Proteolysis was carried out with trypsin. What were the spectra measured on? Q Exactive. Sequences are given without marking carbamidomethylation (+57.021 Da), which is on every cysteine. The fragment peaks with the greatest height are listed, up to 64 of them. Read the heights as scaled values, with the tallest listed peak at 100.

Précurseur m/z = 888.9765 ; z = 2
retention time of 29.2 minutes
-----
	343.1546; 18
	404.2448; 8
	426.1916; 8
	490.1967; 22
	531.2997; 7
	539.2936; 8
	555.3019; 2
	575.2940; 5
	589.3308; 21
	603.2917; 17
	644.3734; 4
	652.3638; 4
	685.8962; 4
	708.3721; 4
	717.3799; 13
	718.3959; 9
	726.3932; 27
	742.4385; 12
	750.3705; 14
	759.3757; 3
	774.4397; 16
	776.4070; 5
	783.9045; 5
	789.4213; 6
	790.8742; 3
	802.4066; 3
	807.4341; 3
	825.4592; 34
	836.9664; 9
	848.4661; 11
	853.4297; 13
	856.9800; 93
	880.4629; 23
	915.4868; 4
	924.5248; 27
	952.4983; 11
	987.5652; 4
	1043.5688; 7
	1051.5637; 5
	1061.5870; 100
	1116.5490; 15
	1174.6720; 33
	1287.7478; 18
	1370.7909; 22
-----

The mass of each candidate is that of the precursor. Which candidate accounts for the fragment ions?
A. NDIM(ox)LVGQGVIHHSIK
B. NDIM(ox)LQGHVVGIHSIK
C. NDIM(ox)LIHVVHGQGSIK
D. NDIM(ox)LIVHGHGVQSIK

C
Series b and y, matched ions: 8 for A, 8 for B, 18 for C and 12 for D.

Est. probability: 99%
Assignments:
404.2448,y4
589.3308,y6
726.3932,y7
825.4592,y8
924.5248,y9
1061.5870,y10
531.2997,y10++
1174.6720,y11
1287.7478,y12
644.3734,y12++
774.4397,y14++
343.1546,b3
490.1967,b4
603.2917,b5
853.4297,b7
952.4983,b8
1051.5637,b9
759.3757,b14++
708.3721,y7-H2O
807.4341,y8-H2O
1043.5688,y10-H2O
1370.7909,y13-CH4SO
742.4385,y14-CH4SO++
652.3638,b6-CH4SO
789.4213,b7-CH4SO
987.5652,b9-CH4SO
750.3705,b14-H2O++
856.9800,precursor-CH4SO++
880.4629,precursor-NH3++